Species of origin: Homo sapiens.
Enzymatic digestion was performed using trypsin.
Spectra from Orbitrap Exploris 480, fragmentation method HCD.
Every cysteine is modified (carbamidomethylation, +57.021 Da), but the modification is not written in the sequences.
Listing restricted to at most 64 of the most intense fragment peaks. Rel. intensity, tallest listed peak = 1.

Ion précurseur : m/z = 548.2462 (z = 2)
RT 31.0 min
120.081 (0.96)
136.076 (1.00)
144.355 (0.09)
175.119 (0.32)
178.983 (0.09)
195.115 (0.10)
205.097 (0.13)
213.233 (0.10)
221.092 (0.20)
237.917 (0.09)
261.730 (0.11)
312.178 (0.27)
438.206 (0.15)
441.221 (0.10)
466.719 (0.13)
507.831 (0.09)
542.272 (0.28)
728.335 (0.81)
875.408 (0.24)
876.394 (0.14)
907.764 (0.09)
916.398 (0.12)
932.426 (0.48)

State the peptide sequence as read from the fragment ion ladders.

The 2+ precursor ion, m/z 548.2462, has neutral mass 1094.478 Da.

y ions read from the C-terminal end; the starting point is water plus a proton (19.018):
y1 175.119: +156.101 = R
y2 312.178: +137.059 = H
y3 441.221: +129.043 = E
y4 542.272: +101.051 = T
y? 728.335: +186.063 = a mass that would fit W, or A + D, or E + G
y? 875.408: +147.073 = F
y? 932.426: +57.018 = G
Gap from the last y ion to MH+: 163.06 = Y

Reading, N- to C-terminus: YGF[gap 186.063]TEHR (unresolved stretches are given as masses).

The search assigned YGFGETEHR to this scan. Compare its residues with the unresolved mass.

186.063: GE, 186.064 by calculation
Total: 1094.478 Da calculated, 1094.478 Da from the precursor.

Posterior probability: 99%
Fragment ions:
* 175.12 = y1
* 312.18 = y2
* 441.22 = y3
* 542.27 = y4
* 728.34 = y6
* 875.41 = y7
* 438.21 = y7++
* 932.43 = y8
* 466.72 = y8++
* 221.09 = b2
* 205.10 = GF internal
* 120.08 = immonium F
* 136.08 = immonium Y